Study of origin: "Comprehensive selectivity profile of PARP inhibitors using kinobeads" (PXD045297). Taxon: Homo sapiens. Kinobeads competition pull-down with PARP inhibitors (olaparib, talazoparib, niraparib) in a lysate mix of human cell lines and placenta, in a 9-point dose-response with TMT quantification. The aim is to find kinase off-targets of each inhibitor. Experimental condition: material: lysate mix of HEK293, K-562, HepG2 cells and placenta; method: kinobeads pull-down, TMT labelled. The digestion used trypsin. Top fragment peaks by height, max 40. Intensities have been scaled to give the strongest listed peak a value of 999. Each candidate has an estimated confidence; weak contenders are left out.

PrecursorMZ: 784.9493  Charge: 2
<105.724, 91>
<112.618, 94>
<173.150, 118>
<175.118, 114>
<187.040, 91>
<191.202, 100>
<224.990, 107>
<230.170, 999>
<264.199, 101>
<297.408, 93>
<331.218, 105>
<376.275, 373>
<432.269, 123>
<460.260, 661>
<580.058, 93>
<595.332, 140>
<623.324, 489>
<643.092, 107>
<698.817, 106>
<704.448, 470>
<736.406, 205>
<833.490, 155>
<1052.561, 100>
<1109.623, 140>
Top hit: (tmt)-TEYIEGGTLK(tmt)
Est. probability: 99%
Modifications: a TMT 6/10/11-plex tag on the N-terminus and a TMT 6/10/11-plex tag on K10
Chemical formula: C65[13C]8H119N13[15N]2O22
Error: -1.4 ppm
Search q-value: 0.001
Source protein: LIM domain kinase 2 (LIMK2, P53671)
Taxon: Homo sapiens
Precursor neutral mass: 1567.884 Da
Peptide ends: one end was not made by the enzyme
Order not shown by the fragments: G6-L9
Ions assigned:
- tag ion, 230.170
- b1, 331.218
- y1, 376.275
- a2, 432.269
- b2, 460.260
- a3, 595.332
- b3, 623.324
- y5, 704.448
- b4, 736.406
- y6, 833.490